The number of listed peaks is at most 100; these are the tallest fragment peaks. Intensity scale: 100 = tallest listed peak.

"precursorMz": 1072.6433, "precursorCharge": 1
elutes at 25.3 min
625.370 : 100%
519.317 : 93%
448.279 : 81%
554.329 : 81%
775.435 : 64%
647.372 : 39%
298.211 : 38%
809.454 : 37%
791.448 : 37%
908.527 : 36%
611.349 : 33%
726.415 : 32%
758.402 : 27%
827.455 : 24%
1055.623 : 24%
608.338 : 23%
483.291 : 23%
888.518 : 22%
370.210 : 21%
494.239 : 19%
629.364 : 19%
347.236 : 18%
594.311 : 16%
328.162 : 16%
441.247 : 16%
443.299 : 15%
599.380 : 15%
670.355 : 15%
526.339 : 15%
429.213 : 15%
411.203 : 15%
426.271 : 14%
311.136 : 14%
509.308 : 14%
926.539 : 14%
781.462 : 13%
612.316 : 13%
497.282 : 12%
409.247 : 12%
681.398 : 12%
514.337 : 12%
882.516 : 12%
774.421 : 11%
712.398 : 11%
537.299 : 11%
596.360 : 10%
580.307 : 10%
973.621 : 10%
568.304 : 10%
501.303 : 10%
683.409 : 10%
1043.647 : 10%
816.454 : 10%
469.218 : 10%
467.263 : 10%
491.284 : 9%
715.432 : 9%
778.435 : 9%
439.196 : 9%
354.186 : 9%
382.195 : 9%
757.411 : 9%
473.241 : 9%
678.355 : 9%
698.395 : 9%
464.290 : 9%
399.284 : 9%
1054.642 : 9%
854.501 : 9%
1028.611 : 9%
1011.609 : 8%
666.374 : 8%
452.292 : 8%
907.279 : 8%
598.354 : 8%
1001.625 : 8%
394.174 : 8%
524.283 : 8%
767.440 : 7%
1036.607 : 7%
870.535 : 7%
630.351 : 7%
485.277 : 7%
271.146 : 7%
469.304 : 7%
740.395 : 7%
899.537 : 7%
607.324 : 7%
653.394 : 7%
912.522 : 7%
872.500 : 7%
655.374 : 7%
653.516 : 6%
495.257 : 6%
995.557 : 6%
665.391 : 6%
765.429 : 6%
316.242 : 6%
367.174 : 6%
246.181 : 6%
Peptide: ALIQQATTVK, probability 99%
Molecular formula: C47H85N13O15
Theoretical neutral mass: 1071.6288 Da
Precursor mass error: +6.7 ppm
Backbone bonds with an ion: 9 of 9
Protein's organism: Homo sapiens
Observed mass: 1071.636 Da
Residues the ladder does not order: none
Fragment assignments:
246.181: y2
298.211: b3
328.162: QQA internal
347.236: y3
370.210: IQQ internal
426.271: b4
429.213: QQAT internal
441.247: IQQA internal
448.279: y4
483.291: LIQQ internal
501.303: y5-18
519.317: y5
526.339: a5
537.299: b5-17
554.329: b5
608.338: b6-17
625.370: b6
629.364: y6-18
630.351: y6-17
647.372: y6
726.415: b7
757.411: y7-18
758.402: y7-17
775.435: y7
809.454: b8-18
827.455: b8
888.518: y8
908.527: b9-18
926.539: b9
1001.625: y9
1054.642: p-18
1055.623: p-17

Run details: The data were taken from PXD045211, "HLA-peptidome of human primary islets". The material is from Homo sapiens. Sample details: material: pancreatic islets; clinical group: non-diabetic donor; treatment: none (untreated); extract: HLA class I-bound peptides (W6/32 immunoprecipitation). Digestion enzyme: none used. The measurements were made on timsTOF SCP.